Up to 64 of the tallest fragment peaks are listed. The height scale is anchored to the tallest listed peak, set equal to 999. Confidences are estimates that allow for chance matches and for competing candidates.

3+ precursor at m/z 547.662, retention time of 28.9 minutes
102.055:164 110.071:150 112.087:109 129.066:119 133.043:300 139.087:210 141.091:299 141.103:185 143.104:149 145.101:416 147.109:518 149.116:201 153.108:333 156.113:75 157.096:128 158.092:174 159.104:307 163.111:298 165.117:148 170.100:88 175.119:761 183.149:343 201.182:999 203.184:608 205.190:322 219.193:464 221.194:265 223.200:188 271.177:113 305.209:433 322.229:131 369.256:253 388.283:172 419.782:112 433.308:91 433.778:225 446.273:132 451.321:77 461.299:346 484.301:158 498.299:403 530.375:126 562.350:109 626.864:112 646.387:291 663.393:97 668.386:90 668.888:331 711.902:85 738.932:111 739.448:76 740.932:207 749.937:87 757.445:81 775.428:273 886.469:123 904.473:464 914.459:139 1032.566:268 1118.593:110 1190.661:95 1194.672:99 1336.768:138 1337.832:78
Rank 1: [iTRAQ8plex]-K[iTRAQ8plex]EEVTGTLR
Confidence: confident
Next best: -
Mods: an iTRAQ 8-plex tag on the N-terminus and an iTRAQ 8-plex tag on K1
Calculated mass: 1639.9718 Da
Share of listed intensity explained: 32%
Bond coverage: 6 of 8
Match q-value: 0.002
Peak labels:
102.055	immonium E
112.087	immonium R-NH3
158.092	y1-NH3
175.119	y1
271.177	y2-NH3
305.209	intact tag
369.256	b1++
433.778	b2++
446.273	y4
498.299	b3++
626.864	b6++
646.387	y6
668.386	b7-H2O++
668.888	b7-NH3++
775.428	y7
886.469	y8-H2O
904.473	y8
1336.768	b7-NH3

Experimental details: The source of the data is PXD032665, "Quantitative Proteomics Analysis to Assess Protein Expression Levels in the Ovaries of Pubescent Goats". Taxonomy: Capra hircus. The protein sample was treated with trypsin for digestion. Instrument of acquisition: Q Exactive HF.